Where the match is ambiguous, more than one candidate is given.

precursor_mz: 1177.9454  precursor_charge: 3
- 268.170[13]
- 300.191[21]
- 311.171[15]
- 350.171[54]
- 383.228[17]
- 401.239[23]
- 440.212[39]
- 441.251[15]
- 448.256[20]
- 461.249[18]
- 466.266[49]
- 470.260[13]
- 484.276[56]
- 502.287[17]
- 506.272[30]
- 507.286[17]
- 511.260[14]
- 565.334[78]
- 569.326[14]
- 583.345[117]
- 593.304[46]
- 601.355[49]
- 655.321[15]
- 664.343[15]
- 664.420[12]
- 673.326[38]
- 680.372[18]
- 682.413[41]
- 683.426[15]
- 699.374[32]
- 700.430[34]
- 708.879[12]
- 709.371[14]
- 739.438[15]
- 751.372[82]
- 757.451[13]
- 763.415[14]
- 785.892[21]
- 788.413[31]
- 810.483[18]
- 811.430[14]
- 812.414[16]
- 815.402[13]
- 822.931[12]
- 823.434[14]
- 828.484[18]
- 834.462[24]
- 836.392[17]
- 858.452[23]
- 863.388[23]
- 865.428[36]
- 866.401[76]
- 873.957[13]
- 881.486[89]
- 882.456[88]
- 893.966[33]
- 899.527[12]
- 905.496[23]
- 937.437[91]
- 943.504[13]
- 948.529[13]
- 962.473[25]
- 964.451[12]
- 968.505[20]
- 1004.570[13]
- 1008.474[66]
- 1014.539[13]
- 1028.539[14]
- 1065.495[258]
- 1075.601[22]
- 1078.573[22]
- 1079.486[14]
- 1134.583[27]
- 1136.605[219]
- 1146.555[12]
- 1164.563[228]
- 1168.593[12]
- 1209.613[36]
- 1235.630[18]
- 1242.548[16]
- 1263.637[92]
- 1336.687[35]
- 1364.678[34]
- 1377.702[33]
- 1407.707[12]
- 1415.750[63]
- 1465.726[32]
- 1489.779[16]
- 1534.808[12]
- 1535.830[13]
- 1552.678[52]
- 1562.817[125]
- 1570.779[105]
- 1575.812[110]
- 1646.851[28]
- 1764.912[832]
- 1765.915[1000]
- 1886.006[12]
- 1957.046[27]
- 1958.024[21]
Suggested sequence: NLPGQAVMAPVMPAPVAAAVAPAAAEPASPPPAATATR
Estimated confidence: probable, 90%
PTMs: none; Calculated mass: 3530.8378 Da; Bond coverage: 11 of 37; Measured neutral mass: 3530.814 Da; Stretches of unproven order: N1-V7, M8-A9, P10-V11, P13-A14, P15-V20, P22-A24, A25-E26, P27-S29, P30-A34, T35-R38
Assignments: y9 2+ = 441.251, y4 = 448.256, b7 = 680.372, y17 2+ = 788.413, b9-NH3 = 865.428, y9 = 881.486, b9 = 882.456, b10-NH3 = 962.473, b11 = 1078.573, y12 = 1136.605, b12 = 1209.613, y14 = 1336.687, b14 = 1377.702, y17 = 1575.812, y18 = 1646.851, b20 = 1886.006, b21 = 1957.046

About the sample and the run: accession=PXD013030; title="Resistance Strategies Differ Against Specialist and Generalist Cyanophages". Recorded for this sample: organism: Synechococcus; treatment: cyanophage infection. Digestion protease: trypsin. Instrument used: Q Exactive. Fragmentation used: HCD.